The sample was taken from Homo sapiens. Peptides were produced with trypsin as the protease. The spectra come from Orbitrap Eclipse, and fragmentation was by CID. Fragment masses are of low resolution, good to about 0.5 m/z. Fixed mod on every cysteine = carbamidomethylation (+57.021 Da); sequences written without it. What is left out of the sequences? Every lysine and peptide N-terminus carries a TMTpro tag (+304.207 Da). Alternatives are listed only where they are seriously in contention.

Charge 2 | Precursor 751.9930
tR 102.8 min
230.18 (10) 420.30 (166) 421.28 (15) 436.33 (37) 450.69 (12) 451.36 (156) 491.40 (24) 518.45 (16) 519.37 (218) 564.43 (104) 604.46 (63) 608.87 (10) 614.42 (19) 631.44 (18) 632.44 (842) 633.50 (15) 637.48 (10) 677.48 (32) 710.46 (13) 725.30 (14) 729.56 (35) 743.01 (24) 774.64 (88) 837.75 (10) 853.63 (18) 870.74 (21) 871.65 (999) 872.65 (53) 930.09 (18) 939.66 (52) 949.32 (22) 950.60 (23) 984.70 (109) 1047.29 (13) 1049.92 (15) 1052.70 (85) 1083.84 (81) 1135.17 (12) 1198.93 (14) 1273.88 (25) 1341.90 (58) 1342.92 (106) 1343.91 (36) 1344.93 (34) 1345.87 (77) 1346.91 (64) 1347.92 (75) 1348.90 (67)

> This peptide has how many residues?
The peptide is 8 residues long.

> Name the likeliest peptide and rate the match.
DVLPPIIK
Confidence: strong, 95%

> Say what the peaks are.
y1 (451.36); y2 (564.43); y3 (677.48); y4 (774.64); y5 (871.65); y5++ (436.33); y6 (984.70); y7 (1083.84); b1 (420.30); b2 (519.37); b3 (632.44); b4 (729.56); b6 (939.66); b7 (1052.70); b3-H2O (614.42); a2 (491.40); a3 (604.46); precursor-H2O++ (743.01); b1 iso1 (421.28); b3 iso1 (633.50); y5 iso1 (872.65)

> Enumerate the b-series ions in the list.
b1, b2, b3, b4, b6 and b7.

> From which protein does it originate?
Dystonin (DST, Q03001), residues 2708 to 2715 (shared; other genes: 1).

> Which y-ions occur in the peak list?
y1, y2, y3, y4, y5, y6 and y7.